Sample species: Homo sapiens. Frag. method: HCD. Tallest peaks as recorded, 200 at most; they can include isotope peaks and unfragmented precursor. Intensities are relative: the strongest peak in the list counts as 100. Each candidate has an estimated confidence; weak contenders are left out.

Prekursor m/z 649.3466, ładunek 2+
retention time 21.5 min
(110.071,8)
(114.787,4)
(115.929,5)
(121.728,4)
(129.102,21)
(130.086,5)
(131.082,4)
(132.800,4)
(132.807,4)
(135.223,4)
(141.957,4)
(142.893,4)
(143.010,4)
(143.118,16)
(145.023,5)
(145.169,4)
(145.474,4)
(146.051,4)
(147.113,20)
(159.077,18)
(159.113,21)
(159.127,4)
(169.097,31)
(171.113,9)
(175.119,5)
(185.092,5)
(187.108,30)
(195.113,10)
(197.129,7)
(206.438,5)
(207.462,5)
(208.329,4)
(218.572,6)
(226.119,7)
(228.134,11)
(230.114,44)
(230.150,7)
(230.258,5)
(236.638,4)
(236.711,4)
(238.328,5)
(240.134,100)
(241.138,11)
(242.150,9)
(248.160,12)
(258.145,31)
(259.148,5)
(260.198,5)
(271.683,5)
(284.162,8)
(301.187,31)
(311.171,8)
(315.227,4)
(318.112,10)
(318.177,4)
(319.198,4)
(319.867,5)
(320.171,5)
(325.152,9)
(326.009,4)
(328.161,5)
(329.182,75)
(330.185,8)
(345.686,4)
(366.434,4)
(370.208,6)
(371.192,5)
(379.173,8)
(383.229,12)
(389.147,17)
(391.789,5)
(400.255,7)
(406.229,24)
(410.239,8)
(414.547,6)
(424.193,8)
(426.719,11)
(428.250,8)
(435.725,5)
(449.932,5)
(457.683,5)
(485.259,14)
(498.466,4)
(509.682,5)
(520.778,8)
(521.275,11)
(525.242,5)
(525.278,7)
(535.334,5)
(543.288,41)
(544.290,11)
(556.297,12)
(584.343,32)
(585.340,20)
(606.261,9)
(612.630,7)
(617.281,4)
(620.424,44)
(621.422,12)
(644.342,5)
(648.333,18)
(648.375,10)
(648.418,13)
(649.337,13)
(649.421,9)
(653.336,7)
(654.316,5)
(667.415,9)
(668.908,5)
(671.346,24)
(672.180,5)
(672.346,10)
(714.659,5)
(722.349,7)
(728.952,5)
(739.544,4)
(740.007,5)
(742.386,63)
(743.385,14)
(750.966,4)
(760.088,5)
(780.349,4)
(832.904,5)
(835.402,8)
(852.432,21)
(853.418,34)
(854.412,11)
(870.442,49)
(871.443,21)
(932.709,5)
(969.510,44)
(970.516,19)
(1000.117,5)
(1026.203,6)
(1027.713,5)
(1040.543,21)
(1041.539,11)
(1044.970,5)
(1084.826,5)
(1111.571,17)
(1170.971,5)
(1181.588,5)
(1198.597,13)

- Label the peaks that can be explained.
  immonium H at 110.071, y1-H2O at 129.102, y1-NH3 at 130.086, internal SA-CO at 131.082, internal AV-CO at 143.118, y1 at 147.113, internal SA at 159.077, a2 at 159.113, b2-H2O at 169.097, internal AV at 171.113, b2 at 187.108, internal VQ at 228.134, internal SAA at 230.114, a3 at 230.150, b3-H2O at 240.134, b3-H2O isotope at 241.138, internal AAV at 242.150, y2 at 248.160, b3 at 258.145, b3 isotope at 259.148, y3-H2O at 301.187, b4-H2O at 311.171, y3 at 319.198, internal QAQ at 328.161, b4 at 329.182, b4 isotope at 330.185, internal AAVQ at 370.208, a5 at 400.255, y4 at 406.229, b5-H2O at 410.239, internal AQHS at 424.193, y8-H2O++ at 426.719, b5 at 428.250, y8++ at 435.725, y9++ at 485.259, y10++ at 520.778, y5-H2O at 525.278, y5 at 543.288, y5 isotope at 544.290, y11++ at 556.297, y6-H2O at 653.336, y6-NH3 at 654.316, y6 at 671.346, y6 isotope at 672.346, y7 at 742.386, y7 isotope at 743.385, y8-H2O at 852.432, y8-NH3 at 853.418, y8 at 870.442, y8 isotope at 871.443, y9 at 969.510, y9 isotope at 970.516, y10 at 1040.543, y10 isotope at 1041.539, y12-NH3 at 1181.588

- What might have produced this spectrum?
  VSAAVQAQHSATK
Conf.: very high, 99%